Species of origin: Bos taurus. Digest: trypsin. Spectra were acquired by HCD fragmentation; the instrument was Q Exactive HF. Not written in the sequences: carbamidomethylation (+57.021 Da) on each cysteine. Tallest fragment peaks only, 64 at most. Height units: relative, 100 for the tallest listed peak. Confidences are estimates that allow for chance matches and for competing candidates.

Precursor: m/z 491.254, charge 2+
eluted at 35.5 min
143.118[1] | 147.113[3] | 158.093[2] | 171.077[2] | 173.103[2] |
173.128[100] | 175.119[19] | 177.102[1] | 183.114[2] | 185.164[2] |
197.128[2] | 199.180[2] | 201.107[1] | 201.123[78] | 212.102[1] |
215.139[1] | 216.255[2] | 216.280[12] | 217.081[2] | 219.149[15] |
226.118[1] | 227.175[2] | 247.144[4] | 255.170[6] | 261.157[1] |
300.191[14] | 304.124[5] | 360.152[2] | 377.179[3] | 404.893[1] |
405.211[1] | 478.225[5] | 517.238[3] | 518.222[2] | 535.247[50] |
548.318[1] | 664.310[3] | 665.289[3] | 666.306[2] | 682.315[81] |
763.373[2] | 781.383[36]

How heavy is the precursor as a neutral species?
It comes to 980.493 Da, via (m/z − 1.00728) × 2.

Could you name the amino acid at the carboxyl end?
R, that is, arginine.

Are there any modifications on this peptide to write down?
No, none.

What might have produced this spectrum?
SLVFGTSDR [firm]

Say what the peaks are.
175.119 = y1+, 377.179 = y3+, 478.225 = y4+, 535.247 = y5+, 682.315 = y6+, 781.383 = y7+, 201.123 = b2+, 300.191 = b3+, 158.093 = y1-NH3+, 360.152 = y3-NH3+, 517.238 = y5-H2O+, 518.222 = y5-NH3+, 664.310 = y6-H2O+, 665.289 = y6-NH3+, 763.373 = y7-H2O+, 183.114 = b2-H2O+, 173.128 = a2+, 219.149 = internal VF-CO, 247.144 = internal VF, 405.211 = internal VFGT

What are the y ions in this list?
y1, y3, y4, y5, y6 and y7.